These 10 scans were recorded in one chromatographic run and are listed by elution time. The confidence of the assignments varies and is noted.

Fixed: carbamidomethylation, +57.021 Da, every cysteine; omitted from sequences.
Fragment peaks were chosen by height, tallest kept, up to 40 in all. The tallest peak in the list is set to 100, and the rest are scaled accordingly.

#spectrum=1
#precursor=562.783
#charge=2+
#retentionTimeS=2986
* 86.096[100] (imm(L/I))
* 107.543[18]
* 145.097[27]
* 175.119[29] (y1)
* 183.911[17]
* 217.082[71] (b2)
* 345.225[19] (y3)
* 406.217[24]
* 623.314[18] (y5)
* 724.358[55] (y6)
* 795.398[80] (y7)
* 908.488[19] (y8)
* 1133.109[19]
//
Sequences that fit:
1) TDLATYDAVR - 0.99
Formula: C48H77N13O18 | Theoretical neutral mass: 1123.5510 Da | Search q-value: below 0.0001 | Stretches of unproven order: T1-D2, Y6-D7, A8-V9

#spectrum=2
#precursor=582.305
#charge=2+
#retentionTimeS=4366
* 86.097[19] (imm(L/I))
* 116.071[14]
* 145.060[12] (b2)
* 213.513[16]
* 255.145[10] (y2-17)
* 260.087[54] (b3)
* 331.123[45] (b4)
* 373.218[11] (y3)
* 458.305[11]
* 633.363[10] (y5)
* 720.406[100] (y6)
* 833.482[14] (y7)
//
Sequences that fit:
1) SGDAISFITPR - 0.99
Formula: C51H82N14O17 | Theoretical neutral mass: 1162.5982 Da | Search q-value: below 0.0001 | Stretches of unproven order: S1-G2, F7-I8, T9-R11

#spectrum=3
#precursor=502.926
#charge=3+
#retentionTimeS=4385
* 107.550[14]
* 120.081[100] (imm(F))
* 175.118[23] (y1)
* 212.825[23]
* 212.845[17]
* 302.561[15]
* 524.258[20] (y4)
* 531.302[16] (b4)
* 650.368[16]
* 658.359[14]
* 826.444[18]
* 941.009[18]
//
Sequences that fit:
1) FRLNFFASPHDR - 0.90
Formula: C70H99N21O17 | Theoretical neutral mass: 1505.7528 Da | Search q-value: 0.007 | Stretches of unproven order: F1-N4, F5-S8, P9-D11

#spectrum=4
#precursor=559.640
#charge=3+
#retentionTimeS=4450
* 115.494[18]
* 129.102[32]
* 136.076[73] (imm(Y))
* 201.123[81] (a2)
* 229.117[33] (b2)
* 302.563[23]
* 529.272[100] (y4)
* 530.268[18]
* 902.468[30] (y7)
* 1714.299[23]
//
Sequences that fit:
1) VEFGKLTPLYPQER - 0.60

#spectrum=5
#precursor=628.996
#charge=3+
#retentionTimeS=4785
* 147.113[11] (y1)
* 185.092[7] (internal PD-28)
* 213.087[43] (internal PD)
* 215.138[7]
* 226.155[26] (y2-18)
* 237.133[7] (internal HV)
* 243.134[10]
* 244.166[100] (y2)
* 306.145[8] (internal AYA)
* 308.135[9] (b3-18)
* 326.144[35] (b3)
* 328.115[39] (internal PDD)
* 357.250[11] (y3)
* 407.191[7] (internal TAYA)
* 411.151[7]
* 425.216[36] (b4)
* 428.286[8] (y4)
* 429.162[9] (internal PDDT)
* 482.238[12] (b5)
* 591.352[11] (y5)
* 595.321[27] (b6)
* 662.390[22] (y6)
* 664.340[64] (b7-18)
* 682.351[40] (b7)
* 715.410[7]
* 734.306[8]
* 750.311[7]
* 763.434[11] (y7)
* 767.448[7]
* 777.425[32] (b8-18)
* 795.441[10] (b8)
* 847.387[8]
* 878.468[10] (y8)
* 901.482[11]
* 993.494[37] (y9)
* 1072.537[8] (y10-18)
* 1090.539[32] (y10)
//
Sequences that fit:
1) STHVGLSLPDDTAYALPK - 0.99
Formula: C84H133N21O28 | Theoretical neutral mass: 1883.9629 Da | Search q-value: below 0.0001 | Stretches of unproven order: S1-H3

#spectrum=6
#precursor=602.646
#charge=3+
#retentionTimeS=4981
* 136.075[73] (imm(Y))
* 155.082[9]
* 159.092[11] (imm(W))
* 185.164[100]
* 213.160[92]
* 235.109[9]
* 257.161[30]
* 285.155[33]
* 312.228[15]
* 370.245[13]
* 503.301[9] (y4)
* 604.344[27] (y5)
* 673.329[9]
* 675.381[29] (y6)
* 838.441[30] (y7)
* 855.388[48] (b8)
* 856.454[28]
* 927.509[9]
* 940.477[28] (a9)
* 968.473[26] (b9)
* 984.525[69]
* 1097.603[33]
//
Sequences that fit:
1) DSNERVPGIYATGWIK - 0.90
Formula: C81H124N22O25 | Theoretical neutral mass: 1804.9108 Da | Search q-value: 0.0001 | Stretches of unproven order: D1-G8, G13-K16

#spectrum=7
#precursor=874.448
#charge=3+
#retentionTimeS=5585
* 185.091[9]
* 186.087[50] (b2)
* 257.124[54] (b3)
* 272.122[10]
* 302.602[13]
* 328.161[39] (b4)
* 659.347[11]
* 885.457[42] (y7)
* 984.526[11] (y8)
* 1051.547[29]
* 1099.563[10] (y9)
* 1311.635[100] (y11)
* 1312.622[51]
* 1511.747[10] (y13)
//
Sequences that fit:
1) NAAALGLTNVNASLPDDVPEHVTFR - 0.90
Formula: C114H181N33O38 | Theoretical neutral mass: 2620.3245 Da | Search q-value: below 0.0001 | Protein match: 16S RNA G1207 methylase RsmC (F6W70_07080, A0A4Y4B986) | Stretches of unproven order: N1-A2, L5-A12, S13-L14, P15-D16, P19-R25

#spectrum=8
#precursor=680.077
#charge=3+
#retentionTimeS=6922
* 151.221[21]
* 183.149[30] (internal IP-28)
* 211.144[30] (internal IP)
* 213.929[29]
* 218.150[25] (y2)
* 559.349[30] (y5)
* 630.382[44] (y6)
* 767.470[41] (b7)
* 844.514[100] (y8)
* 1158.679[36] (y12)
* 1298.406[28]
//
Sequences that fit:
1) LKSDIPLIGSGLTLALVEAK - 0.90
Formula: C93H164N22O28 | Theoretical neutral mass: 2037.2085 Da | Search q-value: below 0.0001 | Stretches of unproven order: L1-L7, G9-L12, T13-L14, L16-E18, A19-K20

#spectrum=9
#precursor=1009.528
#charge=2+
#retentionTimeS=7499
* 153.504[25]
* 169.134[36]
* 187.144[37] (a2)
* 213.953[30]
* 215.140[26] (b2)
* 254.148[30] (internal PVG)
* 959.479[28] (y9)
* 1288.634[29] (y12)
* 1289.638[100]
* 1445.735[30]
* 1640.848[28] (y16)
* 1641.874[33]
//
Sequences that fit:
1) TLYPVGVTIDEVVAEAADR - 0.60

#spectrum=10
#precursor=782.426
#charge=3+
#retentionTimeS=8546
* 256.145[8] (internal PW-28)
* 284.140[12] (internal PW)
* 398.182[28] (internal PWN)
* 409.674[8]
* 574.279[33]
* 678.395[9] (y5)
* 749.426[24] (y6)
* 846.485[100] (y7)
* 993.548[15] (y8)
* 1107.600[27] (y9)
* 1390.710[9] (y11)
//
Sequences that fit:
1) SSLGPLVGIMPWNFPAYQIVR - 0.90
Formula: C111H169N27O27S | Theoretical neutral mass: 2344.2402 Da | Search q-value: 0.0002 | Stretches of unproven order: S1-M10, P11-W12, Y17-R21

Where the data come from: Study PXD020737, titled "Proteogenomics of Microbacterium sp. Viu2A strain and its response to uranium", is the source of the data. Sample origin: Microbacterium sp. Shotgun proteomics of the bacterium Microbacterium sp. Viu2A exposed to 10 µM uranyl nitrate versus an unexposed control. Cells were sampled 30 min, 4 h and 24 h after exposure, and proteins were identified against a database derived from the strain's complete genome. Proteins separated briefly by SDS-PAGE, excised as polyacrylamide bands, trypsin-digested; peptides analysed by nanoLC-MS/MS on a Q Exactive HF with a 180-min gradient. The digest was prepared with trypsin. Data were collected on Q Exactive HF.